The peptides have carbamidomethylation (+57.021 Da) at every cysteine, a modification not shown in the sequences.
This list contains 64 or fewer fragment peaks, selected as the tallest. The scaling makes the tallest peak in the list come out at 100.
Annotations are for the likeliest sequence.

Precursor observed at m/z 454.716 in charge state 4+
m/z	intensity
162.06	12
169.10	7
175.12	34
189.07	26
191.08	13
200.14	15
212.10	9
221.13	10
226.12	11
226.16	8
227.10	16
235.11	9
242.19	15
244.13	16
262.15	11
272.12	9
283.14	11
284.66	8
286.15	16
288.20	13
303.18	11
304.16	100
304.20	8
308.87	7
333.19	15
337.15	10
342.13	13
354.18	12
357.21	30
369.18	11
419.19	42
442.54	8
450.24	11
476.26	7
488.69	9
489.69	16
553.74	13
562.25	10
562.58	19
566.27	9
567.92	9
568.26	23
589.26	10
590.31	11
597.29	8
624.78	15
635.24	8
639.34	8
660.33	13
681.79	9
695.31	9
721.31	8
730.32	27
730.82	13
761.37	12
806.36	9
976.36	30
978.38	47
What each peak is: y1 175.12 | internal-AK 200.14 | internal-PN 212.10 | internal-KP 226.16 | internal-PE 227.10 | b2 242.19 | internal-KD 244.13 | internal-PNA 283.14 | b5 2+ 284.66 | y2-H2O 286.15 | y2 304.16 | internal-PED 342.13 | internal-PNAA 354.18 | b3 357.21 | y3 419.19 | y7 2+ 489.69 | y8 2+ 553.74 | y14 3+ 568.26 | y9 2+ 589.26 | b11 2+ 590.31 | y10 2+ 624.78 | b6 639.34 | y11 2+ 681.79 | y12-H2O 2+ 721.31 | y12 2+ 730.32 | y7 978.38
Likeliest peptide: IKDPNAAKPEDW[Dioxidation]DER
Confidence in the match: 90%
Competing matches: none
Elemental formula: C77H118N22O29
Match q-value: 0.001
Neutral mass: 1814.835 Da

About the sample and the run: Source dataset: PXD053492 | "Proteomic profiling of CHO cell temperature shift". Sample from Cricetulus griseus. Cells were lysed in RIPA buffer with sonication, then digested with trypsin by semi-automated SP3. Peptides were separated by nano C18 reversed-phase LC with a 150 min gradient and analysed by Orbitrap DDA (top 20 HCD) in positive mode. Recorded for this sample: strain: CHO-K1 (monoclonal antibody producing); material: cells; medium: SFM-II; treatment: 37 °C (no shift). Peptides were produced with trypsin as the protease. Note that the data were acquired on Orbitrap Eclipse with HCD fragmentation.